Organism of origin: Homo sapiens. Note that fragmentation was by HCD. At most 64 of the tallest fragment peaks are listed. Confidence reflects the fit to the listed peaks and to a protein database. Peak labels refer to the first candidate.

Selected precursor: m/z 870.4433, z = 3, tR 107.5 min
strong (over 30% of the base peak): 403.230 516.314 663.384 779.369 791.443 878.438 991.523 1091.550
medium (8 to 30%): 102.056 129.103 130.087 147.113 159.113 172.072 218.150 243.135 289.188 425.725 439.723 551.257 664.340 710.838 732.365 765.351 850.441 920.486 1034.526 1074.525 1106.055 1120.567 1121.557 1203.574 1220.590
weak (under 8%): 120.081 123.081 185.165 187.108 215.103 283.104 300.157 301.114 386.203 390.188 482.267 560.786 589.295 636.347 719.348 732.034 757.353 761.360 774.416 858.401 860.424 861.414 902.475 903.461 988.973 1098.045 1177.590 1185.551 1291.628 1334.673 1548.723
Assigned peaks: y1 = 147.113, y2 = 218.150, y3 = 289.188, y4 = 403.230, y5 = 516.314, y6 = 663.384, y7 = 791.443, y8 = 920.486, y9 = 1034.526, y10 = 1091.550, y11 = 1220.590, b10 = 1177.590, y1-H2O = 129.103, y1-NH3 = 130.087, y4-NH3 = 386.203, y7-NH3 = 774.416, y8-H2O = 902.475, y8-NH3 = 903.461, y10-NH3 = 1074.525, y11-NH3 = 1203.574, GN internal = 172.072, IE internal = 243.135, EGN-H2O internal = 283.104, LGE internal = 300.157, EGN internal = 301.114, imm E = 102.056, imm F = 120.081
First choice: QVRLGEHN[Deamidated]IEVLEGNEQFINAAK
How sure: fair
Other possibilities: Q[Deamidated]VRLGEHNIEVLEGNEQFINAAK (speculative)
Same sequence; the site is what is uncertain.